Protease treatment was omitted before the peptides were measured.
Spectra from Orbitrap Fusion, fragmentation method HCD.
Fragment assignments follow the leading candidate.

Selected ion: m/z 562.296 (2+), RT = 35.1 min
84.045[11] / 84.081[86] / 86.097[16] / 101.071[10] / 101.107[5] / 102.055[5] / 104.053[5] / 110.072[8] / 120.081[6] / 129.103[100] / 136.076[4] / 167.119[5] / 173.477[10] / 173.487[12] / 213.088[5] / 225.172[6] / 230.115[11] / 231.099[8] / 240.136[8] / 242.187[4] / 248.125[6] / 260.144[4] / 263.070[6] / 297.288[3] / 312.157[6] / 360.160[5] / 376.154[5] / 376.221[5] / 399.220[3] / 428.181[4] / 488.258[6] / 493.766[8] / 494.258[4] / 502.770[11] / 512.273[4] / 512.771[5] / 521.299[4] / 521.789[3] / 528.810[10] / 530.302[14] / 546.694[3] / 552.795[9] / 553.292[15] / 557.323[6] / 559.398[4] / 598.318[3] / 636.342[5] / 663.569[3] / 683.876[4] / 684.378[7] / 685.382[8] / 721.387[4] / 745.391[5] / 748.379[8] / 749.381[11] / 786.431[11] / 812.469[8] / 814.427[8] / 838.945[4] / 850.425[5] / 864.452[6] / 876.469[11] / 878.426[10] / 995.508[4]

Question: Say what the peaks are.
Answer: y2 +QT at 248.125; y3 +K at 376.221; y5 +M[+15.9949]L at 636.342; y7 +LD at 864.452; y8 +M at 995.508; b2 +KM at 260.144; b4 +LD at 488.258; b6 +M[+15.9949]L at 748.379; b7 +K at 876.469; b8^2 +Q at 502.770; y1-H2O at 102.055; y2-H2O at 230.115; y2-NH3 at 231.099; b6-CH4SO at 684.378; b7-CH4SO at 812.469; b8-H2O^2 at 493.766; b8-NH3^2 at 494.258; a1 at 101.107; p-CH4SO^2 at 530.302; p-H2O^2 at 553.292; MLD internal at 360.160; LDM[+15.9949] internal at 376.154; imm. Q-NH3 at 84.045; imm. K-NH3 at 84.081; imm. L/I at 86.097; imm. Q at 101.071; imm. M at 104.053

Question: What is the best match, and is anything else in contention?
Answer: KMLDM[+15.9949]LKQT
How sure: 99%
Could also be: none